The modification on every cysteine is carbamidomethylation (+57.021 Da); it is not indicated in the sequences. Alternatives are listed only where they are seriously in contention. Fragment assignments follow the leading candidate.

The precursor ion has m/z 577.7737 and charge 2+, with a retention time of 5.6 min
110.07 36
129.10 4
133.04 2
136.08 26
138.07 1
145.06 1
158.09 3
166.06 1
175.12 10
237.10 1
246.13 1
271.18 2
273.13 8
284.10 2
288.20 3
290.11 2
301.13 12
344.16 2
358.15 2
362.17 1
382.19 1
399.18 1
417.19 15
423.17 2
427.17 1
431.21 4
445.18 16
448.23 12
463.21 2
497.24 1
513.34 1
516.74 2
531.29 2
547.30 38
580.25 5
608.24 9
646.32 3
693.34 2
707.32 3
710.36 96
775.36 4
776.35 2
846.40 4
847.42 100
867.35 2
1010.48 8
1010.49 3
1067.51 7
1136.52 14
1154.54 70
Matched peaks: 175.12 -> y1; 288.20 -> y2; 448.23 -> y3; 547.30 -> y4; 710.36 -> y5; 847.42 -> y6; 1010.49 -> y7; 1067.51 -> y8; 145.06 -> b2; 445.18 -> b4; 608.24 -> b5; 707.32 -> b6; 867.35 -> b7; 158.09 -> y1-NH3; 271.18 -> y2-NH3; 431.21 -> y3-NH3; 693.34 -> y5-NH3; 290.11 -> b3-H2O; 427.17 -> b4-H2O; 417.19 -> a4; 580.25 -> a5; 1154.54 -> prec; 273.13 -> internal YH-CO; 301.13 -> internal YH; 358.15 -> internal GYH; 423.17 -> internal YVC; 110.07 -> imm. H; 133.04 -> imm. C(cam); 136.08 -> imm. Y
Potential peptides:
1) SGYHYVCLR (0.99)
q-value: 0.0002; Order not fixed by the main ion series: none

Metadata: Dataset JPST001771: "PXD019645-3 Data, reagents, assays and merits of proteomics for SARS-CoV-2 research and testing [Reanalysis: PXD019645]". For digestion, trypsin was used. The mass spectrometer was Orbitrap Fusion Lumos.